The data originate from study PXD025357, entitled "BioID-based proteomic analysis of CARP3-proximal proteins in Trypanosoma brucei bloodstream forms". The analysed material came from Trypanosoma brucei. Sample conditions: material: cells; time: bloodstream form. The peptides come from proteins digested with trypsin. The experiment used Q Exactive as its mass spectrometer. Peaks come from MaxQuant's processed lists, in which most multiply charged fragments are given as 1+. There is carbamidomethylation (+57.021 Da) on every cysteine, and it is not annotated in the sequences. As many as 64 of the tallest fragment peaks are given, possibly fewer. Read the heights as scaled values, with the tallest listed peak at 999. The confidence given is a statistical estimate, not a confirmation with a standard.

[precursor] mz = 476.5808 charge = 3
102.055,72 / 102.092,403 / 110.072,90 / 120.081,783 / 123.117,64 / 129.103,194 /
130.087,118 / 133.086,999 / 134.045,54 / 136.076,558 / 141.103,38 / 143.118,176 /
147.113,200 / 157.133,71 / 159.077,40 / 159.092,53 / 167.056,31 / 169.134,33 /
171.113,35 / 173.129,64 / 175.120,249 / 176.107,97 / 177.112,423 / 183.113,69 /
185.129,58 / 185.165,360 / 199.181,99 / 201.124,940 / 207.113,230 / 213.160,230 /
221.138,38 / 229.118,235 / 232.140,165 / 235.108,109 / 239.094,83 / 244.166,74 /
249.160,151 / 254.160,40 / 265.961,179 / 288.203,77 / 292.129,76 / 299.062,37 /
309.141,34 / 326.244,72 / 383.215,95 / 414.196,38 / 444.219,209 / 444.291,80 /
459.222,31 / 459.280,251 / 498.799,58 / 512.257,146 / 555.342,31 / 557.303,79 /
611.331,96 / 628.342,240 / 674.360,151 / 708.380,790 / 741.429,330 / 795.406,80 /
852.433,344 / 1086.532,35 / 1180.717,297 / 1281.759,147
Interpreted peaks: 201.124 a2, 708.380 y6, 120.081 imm(F), 852.433 y8, 175.120 y1, 229.118 b2, 512.257 y4, 611.331 y5, 383.215 y3, 110.072 imm(H), 795.406 y7, 292.129 int. SFG, 102.055 imm(E), 1086.532 y10
Possible sequences:
1) DIISFGSPVEAHR [high]
Intensity explained: 34%
Protein match: Uncharacterized protein (Tb07.21H15.460, Q57XR8)
Location: 296-308
Organism: Trypanosoma brucei
Measured neutral mass: 1426.721 Da